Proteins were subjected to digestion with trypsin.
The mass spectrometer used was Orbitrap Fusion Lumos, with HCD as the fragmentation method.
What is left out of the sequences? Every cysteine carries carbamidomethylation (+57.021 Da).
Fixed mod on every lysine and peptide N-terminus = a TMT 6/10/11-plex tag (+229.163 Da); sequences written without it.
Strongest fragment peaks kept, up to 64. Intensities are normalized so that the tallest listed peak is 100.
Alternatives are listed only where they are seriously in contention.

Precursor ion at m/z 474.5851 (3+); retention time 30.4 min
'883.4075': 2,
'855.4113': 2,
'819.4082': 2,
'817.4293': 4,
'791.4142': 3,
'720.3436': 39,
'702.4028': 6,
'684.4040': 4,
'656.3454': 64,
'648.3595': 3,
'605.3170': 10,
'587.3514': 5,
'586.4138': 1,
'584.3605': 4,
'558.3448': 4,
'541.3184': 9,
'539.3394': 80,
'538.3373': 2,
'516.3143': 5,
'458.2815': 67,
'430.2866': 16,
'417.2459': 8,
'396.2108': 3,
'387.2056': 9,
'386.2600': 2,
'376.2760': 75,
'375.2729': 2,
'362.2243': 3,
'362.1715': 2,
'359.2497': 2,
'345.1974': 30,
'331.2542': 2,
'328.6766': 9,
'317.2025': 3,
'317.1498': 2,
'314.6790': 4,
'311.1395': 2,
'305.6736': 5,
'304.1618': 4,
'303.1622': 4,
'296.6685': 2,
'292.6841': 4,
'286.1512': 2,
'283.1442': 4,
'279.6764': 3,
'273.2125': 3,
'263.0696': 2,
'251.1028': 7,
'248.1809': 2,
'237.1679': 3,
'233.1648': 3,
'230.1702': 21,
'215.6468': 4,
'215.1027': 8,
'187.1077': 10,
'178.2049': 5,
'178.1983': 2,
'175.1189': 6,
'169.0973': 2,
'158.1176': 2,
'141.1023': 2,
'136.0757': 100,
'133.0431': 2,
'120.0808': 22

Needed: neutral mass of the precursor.
1420.733 Da [(m/z − 1.00728) × 3].

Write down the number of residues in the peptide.
The peptide is 7 residues long.

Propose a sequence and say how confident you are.
DIM(ox)DYYK (0.99)

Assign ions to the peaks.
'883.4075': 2 b5,
'855.4113': 2 a5,
'819.4082': 2 b5-CH4SO,
'817.4293': 4 y4,
'791.4142': 3 unassigned,
'720.3436': 39 b4,
'702.4028': 6 y3,
'684.4040': 4 unassigned,
'656.3454': 64 b4-CH4SO,
'648.3595': 3 unassigned,
'605.3170': 10 b3,
'587.3514': 5 unassigned,
'586.4138': 1 unassigned,
'584.3605': 4 unassigned,
'558.3448': 4 unassigned,
'541.3184': 9 b3-CH4SO,
'539.3394': 80 y2,
'538.3373': 2 unassigned,
'516.3143': 5 unassigned,
'458.2815': 67 b2,
'430.2866': 16 a2,
'417.2459': 8 unassigned,
'396.2108': 3 unassigned,
'387.2056': 9 unassigned,
'386.2600': 2 unassigned,
'376.2760': 75 y1,
'375.2729': 2 unassigned,
'362.2243': 3 unassigned,
'362.1715': 2 unassigned,
'359.2497': 2 y1-NH3,
'345.1974': 30 b1,
'331.2542': 2 unassigned,
'328.6766': 9 unassigned,
'317.2025': 3 a1,
'317.1498': 2 unassigned,
'314.6790': 4 unassigned,
'311.1395': 2 unassigned,
'305.6736': 5 unassigned,
'304.1618': 4 unassigned,
'303.1622': 4 unassigned,
'296.6685': 2 unassigned,
'292.6841': 4 unassigned,
'286.1512': 2 unassigned,
'283.1442': 4 unassigned,
'279.6764': 3 unassigned,
'273.2125': 3 unassigned,
'263.0696': 2 int. M(ox)D,
'251.1028': 7 unassigned,
'248.1809': 2 unassigned,
'237.1679': 3 unassigned,
'233.1648': 3 unassigned,
'230.1702': 21 whole tag,
'215.6468': 4 unassigned,
'215.1027': 8 unassigned,
'187.1077': 10 unassigned,
'178.2049': 5 unassigned,
'178.1983': 2 unassigned,
'175.1189': 6 unassigned,
'169.0973': 2 unassigned,
'158.1176': 2 unassigned,
'141.1023': 2 unassigned,
'136.0757': 100 Imm-Y,
'133.0431': 2 unassigned,
'120.0808': 22 unassigned

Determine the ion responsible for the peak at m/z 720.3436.
At m/z 720.3436 the ion is b4, which denotes the first 4 residues (DIMD), charge 1+.

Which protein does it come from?
Zinc-alpha-2-glycoprotein (Azgp1, Q64726), residues 98 to 104.

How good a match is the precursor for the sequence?
We calculate m/z 474.5844, so the error is +1.5 ppm.

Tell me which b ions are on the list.
b1, b2, b3, b4 and b5.